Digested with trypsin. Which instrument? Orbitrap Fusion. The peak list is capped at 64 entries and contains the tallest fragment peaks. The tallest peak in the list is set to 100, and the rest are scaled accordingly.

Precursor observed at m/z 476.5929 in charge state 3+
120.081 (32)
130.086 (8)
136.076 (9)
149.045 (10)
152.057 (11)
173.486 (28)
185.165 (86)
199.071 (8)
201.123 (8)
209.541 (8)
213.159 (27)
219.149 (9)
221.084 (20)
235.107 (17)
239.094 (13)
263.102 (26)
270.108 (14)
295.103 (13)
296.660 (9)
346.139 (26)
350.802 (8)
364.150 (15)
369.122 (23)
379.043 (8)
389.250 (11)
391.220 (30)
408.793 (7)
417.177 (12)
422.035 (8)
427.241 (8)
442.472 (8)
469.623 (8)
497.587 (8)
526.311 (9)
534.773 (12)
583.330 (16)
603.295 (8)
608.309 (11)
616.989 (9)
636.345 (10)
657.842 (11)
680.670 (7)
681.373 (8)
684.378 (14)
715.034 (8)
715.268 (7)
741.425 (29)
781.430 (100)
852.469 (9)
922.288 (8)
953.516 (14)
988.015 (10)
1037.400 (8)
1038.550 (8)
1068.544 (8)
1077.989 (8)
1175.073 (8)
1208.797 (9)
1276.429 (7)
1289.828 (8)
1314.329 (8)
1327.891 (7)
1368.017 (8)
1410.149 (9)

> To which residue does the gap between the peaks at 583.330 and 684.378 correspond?
Peak-to-peak difference 101.048; matches threonine (T), residue mass 101.048.

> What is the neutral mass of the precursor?
1426.757 Da [(m/z − 1.00728) × 3].

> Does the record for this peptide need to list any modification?
Modifications to report: none.

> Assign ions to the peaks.
y3 at 389.25 | y4 at 526.31 | y5 at 583.33 | y6 at 684.38 | y7 at 781.43 | y7 2+ at 391.22 | y8 at 852.47 | y9 at 953.52 | y10 at 1068.54 | y10 2+ at 534.77 | y11 2+ at 608.31 | y12 2+ at 657.84 | b2 at 213.16 | a2 at 185.17 | int(FD-CO) at 235.11 | int(FD) at 263.10 | int(FDT-H2O) at 346.14 | int(FDT) at 364.15 | imm F at 120.08

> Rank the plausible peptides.
#1 IVFDTAPTGHTLR, probability 99%